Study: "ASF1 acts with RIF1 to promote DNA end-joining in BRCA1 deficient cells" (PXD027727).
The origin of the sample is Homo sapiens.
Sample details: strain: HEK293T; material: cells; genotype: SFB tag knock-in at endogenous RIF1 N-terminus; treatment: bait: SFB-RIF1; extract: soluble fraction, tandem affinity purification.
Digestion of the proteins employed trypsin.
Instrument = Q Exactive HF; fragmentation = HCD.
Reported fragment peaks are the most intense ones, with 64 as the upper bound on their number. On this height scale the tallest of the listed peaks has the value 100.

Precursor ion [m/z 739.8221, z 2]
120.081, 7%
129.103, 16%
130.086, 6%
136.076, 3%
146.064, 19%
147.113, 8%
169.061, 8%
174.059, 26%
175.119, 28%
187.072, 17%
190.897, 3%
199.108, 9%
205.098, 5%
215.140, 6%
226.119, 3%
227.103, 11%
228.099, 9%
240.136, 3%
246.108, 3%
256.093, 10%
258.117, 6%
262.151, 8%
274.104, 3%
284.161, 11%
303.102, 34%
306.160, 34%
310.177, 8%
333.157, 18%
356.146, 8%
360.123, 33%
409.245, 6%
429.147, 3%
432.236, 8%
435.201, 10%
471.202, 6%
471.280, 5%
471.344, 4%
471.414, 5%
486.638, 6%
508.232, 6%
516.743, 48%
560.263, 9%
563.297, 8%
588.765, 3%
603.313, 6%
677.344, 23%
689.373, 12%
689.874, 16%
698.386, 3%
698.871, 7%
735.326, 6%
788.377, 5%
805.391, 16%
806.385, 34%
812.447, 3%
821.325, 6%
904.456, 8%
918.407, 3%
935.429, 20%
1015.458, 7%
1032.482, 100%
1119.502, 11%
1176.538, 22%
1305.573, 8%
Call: [Acetyl]-MEGSPEENKEMR
Probability: 90%
Modifications: acetylation on the N-terminus; Formula: C58H95N17O24S2; Calculated mass: 1477.6177 Da; Precursor mass error: +8.1 ppm; Matched intensity: 70%; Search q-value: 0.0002; Protein's organism: Homo sapiens; Stretches of unproven order: none
Assignments: 146.064 is a1 | 169.061 is int. EG-H2O | 174.059 is b1 | 175.119 is y1 | 187.072 is int. EG | 199.108 is int. PE-CO | 227.103 is int. PE | 256.093 is int. EGS-H2O | 274.104 is int. EGS | 303.102 is b2 | 306.160 is y2 | 356.146 is int. PEE | 360.123 is b3 | 429.147 is b4-H2O | 435.201 is y3 | 508.232 is y8-NH3++ | 516.743 is y8++ | 560.263 is y9++ | 563.297 is y4 | 588.765 is y10++ | 677.344 is y5 | 788.377 is y6-H2O | 806.385 is y6 | 918.407 is y7-NH3 | 935.429 is y7 | 1015.458 is y8-NH3 | 1032.482 is y8 | 1119.502 is y9 | 1176.538 is y10 | 1305.573 is y11